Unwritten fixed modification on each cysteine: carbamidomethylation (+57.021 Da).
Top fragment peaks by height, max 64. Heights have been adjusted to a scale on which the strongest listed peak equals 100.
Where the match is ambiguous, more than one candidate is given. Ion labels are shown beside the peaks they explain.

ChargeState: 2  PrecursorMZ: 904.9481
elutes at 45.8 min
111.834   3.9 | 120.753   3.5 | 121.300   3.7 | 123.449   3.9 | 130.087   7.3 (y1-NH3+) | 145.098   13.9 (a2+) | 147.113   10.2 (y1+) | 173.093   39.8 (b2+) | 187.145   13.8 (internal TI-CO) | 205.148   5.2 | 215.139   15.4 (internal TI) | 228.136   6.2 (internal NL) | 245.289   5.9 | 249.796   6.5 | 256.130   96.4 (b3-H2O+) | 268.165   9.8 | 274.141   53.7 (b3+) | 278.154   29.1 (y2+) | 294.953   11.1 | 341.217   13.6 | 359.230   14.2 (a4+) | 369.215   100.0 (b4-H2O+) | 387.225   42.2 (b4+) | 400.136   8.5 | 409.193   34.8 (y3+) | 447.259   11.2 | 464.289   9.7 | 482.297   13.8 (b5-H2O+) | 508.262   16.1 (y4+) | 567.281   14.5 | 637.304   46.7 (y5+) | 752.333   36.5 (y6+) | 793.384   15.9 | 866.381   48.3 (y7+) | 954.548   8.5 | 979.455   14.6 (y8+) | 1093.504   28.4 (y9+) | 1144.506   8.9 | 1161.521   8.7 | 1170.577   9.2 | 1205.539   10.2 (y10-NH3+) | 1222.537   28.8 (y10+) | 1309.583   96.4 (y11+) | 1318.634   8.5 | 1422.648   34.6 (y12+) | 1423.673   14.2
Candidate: TATIISENLNN[Deamidated]EVMMK
Assignment confidence: 0.98
Mods: deamidation on N11 | Elemental formula: C75H129N19O28S2 | Calculated mass: 1807.8696 Da | Error: +6.7 ppm | Bond coverage: 14 of 15 | Measured neutral mass: 1807.882 Da

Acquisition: The biological material was derived from Homo sapiens. Fragmented by HCD.